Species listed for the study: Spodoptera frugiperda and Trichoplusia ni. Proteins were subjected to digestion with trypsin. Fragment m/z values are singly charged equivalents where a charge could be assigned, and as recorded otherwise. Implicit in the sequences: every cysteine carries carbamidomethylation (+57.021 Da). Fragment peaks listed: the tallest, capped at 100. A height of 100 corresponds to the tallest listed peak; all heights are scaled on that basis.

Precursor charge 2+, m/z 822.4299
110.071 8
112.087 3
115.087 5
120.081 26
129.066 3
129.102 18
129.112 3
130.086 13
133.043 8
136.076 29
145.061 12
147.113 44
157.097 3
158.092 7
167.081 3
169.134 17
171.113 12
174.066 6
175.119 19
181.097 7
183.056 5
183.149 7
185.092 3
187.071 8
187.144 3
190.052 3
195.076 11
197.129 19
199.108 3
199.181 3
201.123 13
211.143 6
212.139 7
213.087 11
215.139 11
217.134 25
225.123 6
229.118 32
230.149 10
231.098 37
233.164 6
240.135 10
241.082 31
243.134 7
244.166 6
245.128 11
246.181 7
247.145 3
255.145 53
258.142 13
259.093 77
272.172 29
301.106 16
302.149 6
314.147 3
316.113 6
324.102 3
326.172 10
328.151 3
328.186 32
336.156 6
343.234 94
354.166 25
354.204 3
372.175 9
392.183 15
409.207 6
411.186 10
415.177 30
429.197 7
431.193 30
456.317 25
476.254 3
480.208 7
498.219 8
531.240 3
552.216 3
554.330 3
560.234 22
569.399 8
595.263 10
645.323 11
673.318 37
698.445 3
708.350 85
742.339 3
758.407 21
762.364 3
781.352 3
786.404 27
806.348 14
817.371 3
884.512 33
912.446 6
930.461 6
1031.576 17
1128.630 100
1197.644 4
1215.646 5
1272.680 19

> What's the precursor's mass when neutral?
It is 1642.845 Da, since (m/z − 1.00728) × 2 gives that value.

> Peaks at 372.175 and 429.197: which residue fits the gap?
The peaks are 57.022 apart, matching glycine (G) with residue mass 57.021.

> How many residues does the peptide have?
15 residues long.

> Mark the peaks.
147.11  y1
246.18  y2
343.23  y3
456.32  y4
569.40  y5
698.45  y6
884.51  y8
1031.58  y9
1128.63  y10
1272.68  y12
259.09  b2
372.18  b3
429.20  b4
817.37  b8
129.10  y1-H2O
130.09  y1-NH3
1197.64  y11-H2O
241.08  b2-H2O
354.17  b3-H2O
411.19  b4-H2O
498.22  b5-H2O
742.34  b7-H2O
231.10  a2
145.06  int. GS
157.10  int. SP-CO
167.08  int. SP-H2O
169.13  int. PV-CO
171.11  int. LG
183.15  int. LP-CO
185.09  int. SP
187.07  int. GE
197.13  int. PV
211.14  int. LP
215.14  int. EL-CO
217.13  int. PF-CO
225.12  int. EL-H2O
243.13  int. EL
245.13  int. PF
302.15  int. PFG
316.11  int. GEE
431.19  int. PFGE
560.23  int. PFGEE
673.32  int. PFGEEL
120.08  imm(F)

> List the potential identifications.
EELGSPFGEELLPVK - 99%

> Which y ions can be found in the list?
y1, y2, y3, y4, y5, y6, y8, y9, y10 and y12.

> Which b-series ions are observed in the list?
b2, b3, b4 and b8.